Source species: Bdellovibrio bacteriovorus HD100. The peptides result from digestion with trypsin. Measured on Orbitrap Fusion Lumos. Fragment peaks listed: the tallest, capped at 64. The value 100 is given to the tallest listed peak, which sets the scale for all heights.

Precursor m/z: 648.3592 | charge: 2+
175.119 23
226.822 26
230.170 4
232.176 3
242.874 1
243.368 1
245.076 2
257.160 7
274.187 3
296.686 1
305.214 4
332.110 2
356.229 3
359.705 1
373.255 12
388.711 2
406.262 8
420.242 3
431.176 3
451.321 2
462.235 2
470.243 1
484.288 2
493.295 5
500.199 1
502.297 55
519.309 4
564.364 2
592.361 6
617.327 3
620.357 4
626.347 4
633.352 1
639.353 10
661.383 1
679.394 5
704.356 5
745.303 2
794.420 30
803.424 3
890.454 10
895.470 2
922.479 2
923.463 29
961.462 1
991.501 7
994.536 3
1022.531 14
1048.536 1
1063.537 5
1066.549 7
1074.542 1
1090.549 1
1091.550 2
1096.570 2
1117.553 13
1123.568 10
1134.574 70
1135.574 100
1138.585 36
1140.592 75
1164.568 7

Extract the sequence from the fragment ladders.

Precursor (2+) at m/z 648.3592: neutral mass 1294.704 Da.

y ladder, starting at 19.018 for water plus a proton, read from the C-terminus:
y1 175.119: +156.101 = R
y2 274.187: +99.068 = V
y3 373.255: +99.068 = V
y4 502.297: +129.042 = E
y5 617.327: +115.030 = D
y6 704.356: +87.029 = S
y7 803.424: +99.068 = V
y8 890.454: +87.030 = S
Intact peptide (MH+) less the final y ion: 405.26 = T with the terminal +304.21

b fragments, read from the N-terminus, starting with one proton (1.007):
b1 406.262: +405.255 = T with the terminal +304.21
b2 493.295: +87.033 = S
b3 592.361: +99.066 = V
b4 679.394: +87.033 = S
b5 794.420: +115.026 = D
b6 923.463: +129.043 = E
b7 1022.531: +99.068 = V
Whole peptide (MH+, less water) minus the last b ion: 255.17 = a gap that fits R + V (order open)

Assigned peptide (+304.21)-TSVSDEVVR, theoretical mass 1294.705 Da.

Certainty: 0.99
Peak annotations: y4 502.297 | b5 794.420 | b6 923.463 | y1 175.119 | b7 1022.531 | y3 373.255 | y8 890.454 | prec-18^2 639.353 | b1 406.262 | y2-17 257.160 | b3 592.361 | y6 704.356 | b2 493.295 | b4 679.394 | tag ion 305.214 | a7 994.536 | y2 274.187 | y7 803.424 | y3-17 356.229 | y5 617.327 | internal-VSDE 431.176 | y4-18 484.288 | a3 564.364 | a6 895.470 | internal-SDE 332.110 | b4-18 661.383